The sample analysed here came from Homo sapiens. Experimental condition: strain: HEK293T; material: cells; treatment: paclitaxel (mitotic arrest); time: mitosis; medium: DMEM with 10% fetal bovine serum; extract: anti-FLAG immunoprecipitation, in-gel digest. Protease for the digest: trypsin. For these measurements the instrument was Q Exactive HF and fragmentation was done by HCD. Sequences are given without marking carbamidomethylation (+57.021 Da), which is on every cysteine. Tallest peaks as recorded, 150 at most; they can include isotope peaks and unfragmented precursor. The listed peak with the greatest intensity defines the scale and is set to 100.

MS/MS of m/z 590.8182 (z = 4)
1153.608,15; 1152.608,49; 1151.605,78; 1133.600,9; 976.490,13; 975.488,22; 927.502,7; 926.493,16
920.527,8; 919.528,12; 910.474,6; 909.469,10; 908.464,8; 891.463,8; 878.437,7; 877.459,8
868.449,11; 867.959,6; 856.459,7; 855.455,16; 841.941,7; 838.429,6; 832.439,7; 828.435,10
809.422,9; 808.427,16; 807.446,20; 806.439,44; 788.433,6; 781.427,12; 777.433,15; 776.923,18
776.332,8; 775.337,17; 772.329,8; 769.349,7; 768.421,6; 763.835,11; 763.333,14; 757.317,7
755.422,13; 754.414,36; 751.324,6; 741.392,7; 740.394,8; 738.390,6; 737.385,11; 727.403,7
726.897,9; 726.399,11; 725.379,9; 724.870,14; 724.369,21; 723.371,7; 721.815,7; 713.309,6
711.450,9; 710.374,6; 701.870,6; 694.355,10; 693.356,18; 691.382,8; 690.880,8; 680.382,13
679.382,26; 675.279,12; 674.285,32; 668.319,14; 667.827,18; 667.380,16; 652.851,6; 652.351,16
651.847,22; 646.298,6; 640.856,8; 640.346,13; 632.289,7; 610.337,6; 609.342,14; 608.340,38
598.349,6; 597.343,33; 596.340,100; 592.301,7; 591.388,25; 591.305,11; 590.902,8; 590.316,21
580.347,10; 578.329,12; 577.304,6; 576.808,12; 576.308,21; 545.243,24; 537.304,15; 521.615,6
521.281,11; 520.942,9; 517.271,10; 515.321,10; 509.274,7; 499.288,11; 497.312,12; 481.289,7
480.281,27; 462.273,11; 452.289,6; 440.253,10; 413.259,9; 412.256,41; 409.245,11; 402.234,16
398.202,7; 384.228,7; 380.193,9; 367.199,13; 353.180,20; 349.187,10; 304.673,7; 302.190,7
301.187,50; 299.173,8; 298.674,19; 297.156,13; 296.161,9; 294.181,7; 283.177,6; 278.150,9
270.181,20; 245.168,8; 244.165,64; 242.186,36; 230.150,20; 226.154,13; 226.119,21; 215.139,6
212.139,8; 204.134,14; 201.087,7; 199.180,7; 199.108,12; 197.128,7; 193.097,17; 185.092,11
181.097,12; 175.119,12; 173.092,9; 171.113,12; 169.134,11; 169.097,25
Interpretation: APPTLQAETATKPQATSAPSPAPK, 0.99
Formula: C103H170N28O35
Calculated monoisotopic mass: 2359.2383 Da
Precursor error: +2.3 ppm
Bonds covered: 18 of 23
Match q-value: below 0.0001
Observed mass: 2359.244 Da
Ion assignments:
244.165: y2
412.256: y4
499.288: y5
596.340: y6
298.674: y6^2+
667.380: y7
754.414: y8
855.455: y9
926.493: y10
1151.605: y12
576.308: y12^2+
640.346: y13^2+
690.880: y14^2+
726.399: y15^2+
776.923: y16^2+
169.097: b2
367.199: b4
480.281: b5
608.340: b6
679.382: b7
808.427: b8
909.469: b9
226.154: y2-H2O
578.329: y6-H2O
737.385: y8-NH3
838.429: y9-NH3
1133.600: y12-H2O
832.439: y17-H2O^2+
867.959: y18-H2O^2+
868.449: y18-NH3^2+
349.187: b4-H2O
462.273: b5-H2O
891.463: b9-H2O
452.289: a5
580.347: a6
171.113: internal-PT-CO
173.092: internal-TA
181.097: internal-PT-H2O
185.092: internal-PS
197.128: internal-TL-H2O
199.108: internal-PT
201.087: internal-AE
212.139: internal-TK-H2O
215.139: internal-TL
226.119: internal-PQ
230.150: internal-TK
278.150: internal-PPT-H2O
283.177: internal-ATK-H2O
296.161: internal-PPT
297.156: internal-PQA
301.187: internal-ATK
353.180: internal-APSP
398.202: internal-PQAT
402.234: internal-TATK
409.245: internal-PPTL
440.253: internal-PTLQ
537.304: internal-PPTLQ
245.168: y2 iso1
299.173: y6^2+ iso1
302.190: internal-ATK iso1
413.259: y4 iso1
481.289: b5 iso1
576.808: y12^2+ iso1
597.343: y6 iso1
598.349: y6 iso2
609.342: b6 iso1
680.382: b7 iso1
691.382: y14^2+ iso1
726.897: y15^2+ iso1
727.403: y15^2+ iso2
738.390: y8-NH3 iso1
755.422: y8 iso1
856.459: y9 iso1
910.474: b9 iso1
927.502: y10 iso1
1152.608: y12 iso1
1153.608: y12 iso2